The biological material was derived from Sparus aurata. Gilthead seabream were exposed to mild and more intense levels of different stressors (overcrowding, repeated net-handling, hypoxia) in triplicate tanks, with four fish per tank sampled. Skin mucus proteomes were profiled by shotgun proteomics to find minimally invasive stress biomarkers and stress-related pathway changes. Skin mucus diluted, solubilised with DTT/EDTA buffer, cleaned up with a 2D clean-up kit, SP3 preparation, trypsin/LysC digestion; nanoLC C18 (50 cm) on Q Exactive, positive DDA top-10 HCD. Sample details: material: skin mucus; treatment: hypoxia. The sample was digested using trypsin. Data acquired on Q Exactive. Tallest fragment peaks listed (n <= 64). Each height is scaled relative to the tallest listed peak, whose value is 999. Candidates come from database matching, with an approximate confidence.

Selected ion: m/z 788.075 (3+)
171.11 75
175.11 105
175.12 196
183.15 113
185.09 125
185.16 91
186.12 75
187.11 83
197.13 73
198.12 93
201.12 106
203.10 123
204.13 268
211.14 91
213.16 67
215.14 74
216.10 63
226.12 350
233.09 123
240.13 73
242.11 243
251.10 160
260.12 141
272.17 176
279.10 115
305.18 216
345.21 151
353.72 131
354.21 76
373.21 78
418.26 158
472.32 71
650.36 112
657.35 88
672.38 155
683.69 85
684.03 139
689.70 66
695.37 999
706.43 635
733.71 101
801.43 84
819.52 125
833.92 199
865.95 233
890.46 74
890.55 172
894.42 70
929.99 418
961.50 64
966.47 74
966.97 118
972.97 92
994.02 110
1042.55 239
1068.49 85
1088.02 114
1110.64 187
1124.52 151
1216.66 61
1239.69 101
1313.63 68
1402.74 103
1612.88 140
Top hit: YDPQKEEELRIWIEDITGK
P(correct): 90%
Share of listed intensity explained: 39%
Bonds covered: 11 of 18
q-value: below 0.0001
Protein match: Calponin (cnn2, A0A671UK19)
Location: 23-41
Protein's organism: Sparus aurata
Precursor neutral mass: 2361.203 Da
Order taken from the database: L9-I11, W12-D15, G18-K19
Identified fragments:
186.12  y2-H2O
187.11  y2-NH3
201.12  y4-NH3^2+
204.13  y2
251.10  a2
279.10  b2
305.18  y3
354.21  internal PQK
418.26  y4
672.38  y11^2+
695.37  y17^3+
733.71  y18^3+
801.43  y13^2+
865.95  y14^2+
929.99  y15^2+
961.50  y8
972.97  b15^2+
994.02  y16^2+
1042.55  y17^2+
Likely interfering peptide: TTGIVLDSGDGVSHTVPIYEGYALPHAILR (4+), giving y1 175.12, b2 203.10, b3 260.12, b4 373.21, y4 472.32, y6 706.43, y7 819.52, y8 890.55, y10 1110.64, y11 1239.69, y12 1402.74, y14 1612.88